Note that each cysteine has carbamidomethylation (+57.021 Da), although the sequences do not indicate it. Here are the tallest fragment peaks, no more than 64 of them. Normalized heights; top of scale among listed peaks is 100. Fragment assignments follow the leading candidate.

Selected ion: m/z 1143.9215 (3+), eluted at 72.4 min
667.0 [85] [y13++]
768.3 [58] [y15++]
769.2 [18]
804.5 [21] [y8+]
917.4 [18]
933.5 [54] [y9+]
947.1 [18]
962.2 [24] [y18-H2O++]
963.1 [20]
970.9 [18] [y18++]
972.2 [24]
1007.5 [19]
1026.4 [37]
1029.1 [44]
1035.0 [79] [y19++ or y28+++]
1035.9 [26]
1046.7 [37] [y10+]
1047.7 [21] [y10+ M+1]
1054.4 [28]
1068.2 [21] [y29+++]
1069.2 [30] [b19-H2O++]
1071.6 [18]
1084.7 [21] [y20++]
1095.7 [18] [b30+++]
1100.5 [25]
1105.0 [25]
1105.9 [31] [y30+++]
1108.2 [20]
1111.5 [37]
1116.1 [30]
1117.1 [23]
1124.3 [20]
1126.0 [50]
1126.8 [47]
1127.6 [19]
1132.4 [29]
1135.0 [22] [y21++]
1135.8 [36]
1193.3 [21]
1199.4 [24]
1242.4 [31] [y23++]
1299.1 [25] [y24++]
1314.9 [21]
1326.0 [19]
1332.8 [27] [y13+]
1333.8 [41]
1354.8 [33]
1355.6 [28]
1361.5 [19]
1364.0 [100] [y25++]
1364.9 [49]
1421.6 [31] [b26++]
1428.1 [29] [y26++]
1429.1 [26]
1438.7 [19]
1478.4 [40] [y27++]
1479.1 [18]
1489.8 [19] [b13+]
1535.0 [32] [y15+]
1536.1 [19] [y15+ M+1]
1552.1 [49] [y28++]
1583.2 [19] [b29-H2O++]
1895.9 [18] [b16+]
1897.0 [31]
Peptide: DLVFTKENTITVQQYDSN(deam)GTKLEGSAVEITK, 85% / another sequence or form, 15%
Elemental formula: C149H241N37O55
Calculated mass: 3428.7199 Da
Explained intensity: 50%
Bonds covered: 18 of 30
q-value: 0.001
From protein: Outer surface protein A (ospA, P0CL66)
Protein positions: 234-264
Observed mass: 3428.743 Da
Order not fixed by the main ion series: T9-I10, V12-Q13, Q14-D16, S17-N18, G19-K21, G24-A26, V27-T30

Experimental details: The sample was sourced from Borreliella burgdorferi. Sample details: run type: fraction series; strain: B31-5A4; material: cell lysate; medium: BSK-II medium; extract: glycerol gradient 10-40% fraction; fraction: fraction 2. Digested with trypsin. The mass spectrometer used was LTQ Orbitrap Velos, with CID as the fragmentation method. The fragment scans are low resolution (about ±0.5 m/z).